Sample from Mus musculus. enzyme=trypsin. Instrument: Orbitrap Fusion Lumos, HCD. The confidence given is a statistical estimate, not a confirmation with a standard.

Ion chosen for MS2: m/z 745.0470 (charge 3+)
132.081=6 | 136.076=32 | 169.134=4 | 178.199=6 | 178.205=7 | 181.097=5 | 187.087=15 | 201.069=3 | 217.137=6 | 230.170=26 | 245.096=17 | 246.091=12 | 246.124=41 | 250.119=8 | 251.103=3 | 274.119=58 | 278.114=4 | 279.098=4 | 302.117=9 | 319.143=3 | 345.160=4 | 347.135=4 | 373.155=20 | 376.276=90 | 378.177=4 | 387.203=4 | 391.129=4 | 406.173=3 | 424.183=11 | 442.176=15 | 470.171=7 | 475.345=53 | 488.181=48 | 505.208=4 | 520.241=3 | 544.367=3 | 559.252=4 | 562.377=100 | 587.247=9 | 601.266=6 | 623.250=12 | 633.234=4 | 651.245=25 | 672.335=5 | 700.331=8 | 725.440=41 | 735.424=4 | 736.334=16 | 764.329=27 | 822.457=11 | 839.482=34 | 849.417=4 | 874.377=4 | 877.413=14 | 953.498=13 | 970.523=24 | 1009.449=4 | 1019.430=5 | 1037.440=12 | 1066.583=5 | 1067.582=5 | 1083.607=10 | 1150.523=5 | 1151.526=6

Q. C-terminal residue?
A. It is lysine (K).

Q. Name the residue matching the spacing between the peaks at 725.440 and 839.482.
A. Measured gap 114.042 versus residue mass 114.043: a match to asparagine (N).

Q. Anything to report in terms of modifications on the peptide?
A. Yes. Modification entry: oxidation on M5 and a TMT 6/10/11-plex tag on K17.

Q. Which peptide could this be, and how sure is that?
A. SWLPM(+15.99)GADYIIMNYSVK(+229.16) (0.95)

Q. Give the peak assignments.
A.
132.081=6 [none] | 136.076=32 [imm Y] | 169.134=4 [none] | 178.199=6 [none] | 178.205=7 [none] | 181.097=5 [none] | 187.087=15 [none] | 201.069=3 [none] | 217.137=6 [none] | 230.170=26 [whole tag] | 245.096=17 [int(PM(+15.99))] | 246.091=12 [int(MN)] | 246.124=41 [a2] | 250.119=8 [int(NY-CO)] | 251.103=3 [int(YS)] | 274.119=58 [b2] | 278.114=4 [int(NY)] | 279.098=4 [int(DY)] | 302.117=9 [int(PM(+15.99)G)] | 319.143=3 [none] | 345.160=4 [none] | 347.135=4 [none] | 373.155=20 [int(PM(+15.99)GA)] | 376.276=90 [y1] | 378.177=4 [none] | 387.203=4 [b3] | 391.129=4 [int(M(+15.99)GAD)] | 406.173=3 [none] | 424.183=11 [none] | 442.176=15 [none] | 470.171=7 [none] | 475.345=53 [y2] | 488.181=48 [int(PM(+15.99)GAD)] | 505.208=4 [none] | 520.241=3 [none] | 544.367=3 [y3-H2O] | 559.252=4 [none] | 562.377=100 [y3] | 587.247=9 [none] | 601.266=6 [none] | 623.250=12 [none] | 633.234=4 [none] | 651.245=25 [int(PM(+15.99)GADY)] | 672.335=5 [none] | 700.331=8 [none] | 725.440=41 [y4] | 735.424=4 [none] | 736.334=16 [none] | 764.329=27 [none] | 822.457=11 [y5-NH3] | 839.482=34 [y5] | 849.417=4 [none] | 874.377=4 [b8] | 877.413=14 [none] | 953.498=13 [y6-NH3] | 970.523=24 [y6] | 1009.449=4 [a9] | 1019.430=5 [b9-H2O] | 1037.440=12 [b9] | 1066.583=5 [y7-NH3] | 1067.582=5 [y7-NH3 isotope] | 1083.607=10 [y7] | 1150.523=5 [b10] | 1151.526=6 [b10 isotope]

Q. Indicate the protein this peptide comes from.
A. START domain-containing protein 10 (Stard10, Q9JMD3), residues 135 to 151.

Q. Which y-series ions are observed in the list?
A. y1, y2, y3, y4, y5, y6 and y7.